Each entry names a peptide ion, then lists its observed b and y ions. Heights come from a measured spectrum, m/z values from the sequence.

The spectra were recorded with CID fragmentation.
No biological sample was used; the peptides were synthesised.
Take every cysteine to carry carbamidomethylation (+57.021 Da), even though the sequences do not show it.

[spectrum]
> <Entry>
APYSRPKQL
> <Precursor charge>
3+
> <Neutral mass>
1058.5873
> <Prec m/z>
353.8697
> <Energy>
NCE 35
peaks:
132.102|10 y1, 169.097|74 b2, 194.631|1 y3++, 243.158|7 y4++, 260.160|7 y2,
288.150|25 b5++, 321.208|4 y5++, 332.160|14 b3, 336.677|2 b6++, 364.724|56 y6++,
388.255|1 y3, 400.724|15 b7++, 419.193|1 b4, 446.256|999 y7++, 464.754|32 b8++,
485.308|26 y4, 494.782|869 y8++, 575.294|2 b5, 641.409|1 y5, 728.441|4 y6,
800.441|2 b7, 891.505|1 y7

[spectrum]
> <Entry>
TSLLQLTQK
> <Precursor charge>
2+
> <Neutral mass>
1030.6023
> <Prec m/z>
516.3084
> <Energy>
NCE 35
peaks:
147.113|17 y1, 189.087|193 b2, 245.155|1 y4++, 275.171|112 y2, 302.171|277 b3,
309.184|8 y5++, 365.727|14 y6++, 376.219|634 y3, 415.255|363 b4, 422.269|508 y7++,
465.785|52 y8++, 489.303|453 y4, 543.314|171 b5, 617.362|999 y5, 656.398|348 b6,
730.446|930 y6, 757.445|120 b7, 843.530|733 y7, 885.504|174 b8, 930.562|39 y8

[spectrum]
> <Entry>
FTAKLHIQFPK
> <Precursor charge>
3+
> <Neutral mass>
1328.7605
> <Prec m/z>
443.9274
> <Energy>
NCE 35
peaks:
147.113|29 y1, 196.121|2 y3++, 244.166|44 y2, 249.123|90 b2, 260.150|13 y4++,
281.173|4 b5++, 316.692|41 y5++, 320.160|15 b3, 349.703|78 b6++, 385.221|42 y6++,
391.234|64 y3, 406.245|37 b7++, 448.255|10 b4, 470.274|49 b8++, 505.811|81 y8++,
519.293|102 y4, 541.329|999 y9++, 543.808|90 b9++, 561.340|28 b5, 591.853|699 y10++,
592.335|699 b10++, 632.377|118 y5, 698.398|59 b6, 769.436|21 y6, 811.482|7 b7,
882.520|17 y7, 939.541|4 b8, 1010.615|2 y8, 1086.609|1 b9

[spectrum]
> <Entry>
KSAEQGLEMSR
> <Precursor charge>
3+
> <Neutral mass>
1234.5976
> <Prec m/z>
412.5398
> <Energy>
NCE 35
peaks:
144.089|3 b3++, 175.119|65 y1, 197.099|54 y3++, 208.611|5 b4++, 216.134|11 b2,
261.621|76 y4++, 262.151|178 y2, 272.640|68 b5++, 287.171|19 b3, 301.151|84 b6++,
318.163|108 y5++, 346.673|75 y6++, 357.693|466 b7++, 393.191|534 y3, 410.703|1 y7++,
416.214|11 b4, 422.214|197 b8++, 475.224|12 y8++, 487.734|72 b9++, 510.743|18 y9++,
522.234|999 y4, 531.250|79 b10++, 544.273|95 b5, 554.259|53 y10++, 601.294|437 b6,
635.318|31 y5, 692.340|58 y6, 714.378|141 b7, 843.421|37 b8

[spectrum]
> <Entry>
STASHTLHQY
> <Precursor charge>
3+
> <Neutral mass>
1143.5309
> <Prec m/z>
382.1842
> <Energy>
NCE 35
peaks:
182.081|18 y1, 189.087|105 b2, 224.103|1 y3++, 242.611|13 b5++, 260.124|2 b3,
280.645|1 y4++, 293.135|19 b6++, 310.140|33 y2, 331.169|27 y5++, 418.206|21 b8++,
443.214|38 y7++, 447.199|7 y3, 478.733|999 y8++, 482.236|62 b9++, 484.215|3 b5,
529.257|87 y9++, 560.283|10 y4, 585.263|1 b6, 661.330|14 y5, 698.347|1 b7,
798.389|1 y6, 835.406|1 b8, 885.421|1 y7, 956.458|1 y8

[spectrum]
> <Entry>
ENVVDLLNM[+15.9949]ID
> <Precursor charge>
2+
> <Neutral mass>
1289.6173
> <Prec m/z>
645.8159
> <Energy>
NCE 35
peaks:
244.093|32 b2, 247.129|45 y2, 343.161|139 b3, 394.164|45 y3, 442.230|218 b4,
508.207|999 y4, 557.257|197 b5, 621.291|615 y5, 670.341|393 b6, 734.375|178 y6,
783.425|970 b7, 849.402|392 y7, 897.468|72 b8, 948.471|77 y8, 1044.503|306 b9,
1047.539|7 y9, 1157.587|35 b10, 1161.582|1 y10

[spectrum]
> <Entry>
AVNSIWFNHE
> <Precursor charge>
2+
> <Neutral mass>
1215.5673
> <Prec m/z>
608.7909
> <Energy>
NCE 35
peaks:
285.119|55 y2, 285.156|55 b3, 372.188|52 b4, 399.162|73 y3, 423.201|110 y6++,
466.717|6 y7++, 485.272|200 b5, 523.738|131 y8++, 535.264|64 b9++, 546.231|262 y4,
573.272|23 y9++, 671.351|114 b6, 732.310|999 y5, 818.420|43 b7, 845.394|100 y6,
932.426|100 y7, 932.462|100 b8, 1046.469|174 y8, 1069.521|38 b9, 1145.537|1 y9

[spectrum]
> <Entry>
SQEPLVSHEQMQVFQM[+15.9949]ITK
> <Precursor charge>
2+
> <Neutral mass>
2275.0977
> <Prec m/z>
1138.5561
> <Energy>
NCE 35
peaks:
345.140|13 b3, 361.245|28 y3, 442.193|13 b4, 504.243|9 b9++, 508.280|43 y4,
555.277|58 b5, 568.273|27 b10++, 571.291|1 y9++, 635.320|46 y10++, 636.339|70 y5,
654.346|139 b6, 699.841|4 y11++, 741.378|51 b7, 747.356|68 b13++, 768.371|18 y12++,
783.407|464 y6, 811.887|59 y13++, 820.891|25 b14++, 861.421|283 y14++, 878.437|263 b8,
882.475|100 y7, 884.920|48 b15++, 958.438|134 b16++, 966.490|999 y16++, 1007.479|238 b9,
1010.534|148 y8, 1014.979|66 b17++, 1031.011|123 y17++, 1065.503|75 b18++, 1141.574|15 y9,
1266.578|126 b11, 1269.633|132 y10, 1394.637|168 b12, 1398.676|225 y11, 1493.705|344 b13,
1535.734|215 y12, 1622.766|628 y13, 1640.774|174 b14, 1721.835|96 y14, 1768.832|95 b15,
1834.919|7 y15, 1915.868|31 b16, 1931.972|28 y16

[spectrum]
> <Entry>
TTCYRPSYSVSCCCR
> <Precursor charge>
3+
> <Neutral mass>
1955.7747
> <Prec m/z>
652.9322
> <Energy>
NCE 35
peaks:
203.103|40 b2, 248.094|23 y3++, 328.109|53 y4++, 335.150|41 y2, 363.133|23 b3,
371.625|122 y5++, 390.179|8 b6++, 421.159|59 y6++, 464.675|39 y7++, 495.180|154 y3,
515.227|96 b8++, 526.197|31 b4, 546.207|96 y8++, 558.743|178 b9++, 589.723|63 y9++,
608.277|388 b10++, 638.249|152 y10++, 655.211|8 y4, 682.298|82 b5, 716.300|92 y11++,
731.808|31 b12++, 742.243|728 y5, 779.350|11 b6, 797.832|300 y12++, 811.823|17 b13++,
841.311|90 y6, 866.383|19 b7, 877.847|999 y13++, 891.839|29 b14++, 928.343|75 y7,
928.371|75 y14++, 1029.446|59 b8, 1091.407|24 y8, 1116.478|50 b9, 1178.439|2 y9,
1215.546|53 b10, 1275.491|8 y10, 1302.578|6 b11

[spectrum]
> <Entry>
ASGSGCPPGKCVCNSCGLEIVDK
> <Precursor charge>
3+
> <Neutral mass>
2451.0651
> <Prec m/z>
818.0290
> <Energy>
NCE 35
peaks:
262.140|12 y2, 302.171|6 y5++, 303.130|52 b4, 360.151|13 b5, 361.208|32 y3,
387.224|5 y7++, 450.206|48 b10++, 467.239|64 y8++, 474.292|26 y4, 520.182|154 b6,
530.221|242 b11++, 567.777|37 y10++, 579.755|18 b12++, 603.335|37 y5, 617.235|33 b7,
697.326|50 y12++, 714.288|63 b8, 716.419|34 y6, 716.792|34 b14++, 760.308|92 b15++,
771.309|117 b9, 773.440|181 y7, 777.341|43 y13++, 840.323|6 b16++, 841.389|17 y14++,
868.834|26 b17++, 869.900|56 y15++, 899.404|46 b10, 918.426|38 y16++, 925.376|38 b18++,
933.471|49 y8, 966.952|999 y17++, 989.897|35 b19++, 1020.503|145 y9, 1046.439|73 b20++,
1046.968|73 y18++, 1059.435|36 b11, 1075.479|91 y19++, 1118.995|18 y20++, 1134.546|61 y10,
1147.505|36 y21++, 1153.487|32 b22++, 1158.503|26 b12, 1294.577|21 y11, 1393.645|6 y12,
1519.609|3 b15, 1553.676|3 y13

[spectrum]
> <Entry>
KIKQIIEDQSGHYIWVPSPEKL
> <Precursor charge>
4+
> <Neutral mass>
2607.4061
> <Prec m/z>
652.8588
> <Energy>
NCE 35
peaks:
195.123|1 y3++, 242.174|6 b6+++, 242.186|6 b2, 243.650|10 y4++, 260.197|28 y2,
285.188|4 b7+++, 287.166|4 y5++, 306.216|8 b5++, 335.692|421 y6++, 362.758|19 b6++,
370.281|9 b3, 385.226|26 y7++, 389.239|16 y3, 395.228|1 b10+++, 414.235|3 b11+++,
427.279|16 b7++, 459.921|20 b12+++, 478.266|11 y8++, 484.792|43 b8++, 486.292|169 y4,
498.340|5 b4, 514.275|123 b13+++, 534.808|23 y9++, 548.822|13 b9++, 551.970|177 b14+++,
573.324|93 y5, 585.962|14 y15+++, 592.338|24 b10++, 611.424|22 b5, 613.997|769 b15+++,
647.019|59 b16+++, 666.670|5 y17+++, 670.377|862 y6, 689.378|44 b12++, 704.365|15 y18+++,
708.381|9 b18+++, 713.380|44 y12++, 724.508|16 b6, 756.896|56 y13++, 769.445|46 y7,
770.910|56 b13++, 783.746|42 b20+++, 789.750|26 y20+++, 827.444|506 y21+++, 827.452|506 b14++,
853.551|21 b7, 878.439|46 y15++, 920.491|999 b15++, 942.960|85 y16++, 955.525|85 y8,
968.578|12 b8, 970.025|918 b16++, 999.502|16 y17++, 1018.552|3 b17++, 1068.609|9 y9,
1096.636|2 b9, 1110.594|1 b19++, 1175.115|6 b20++, 1231.672|4 y10, 1377.749|1 b12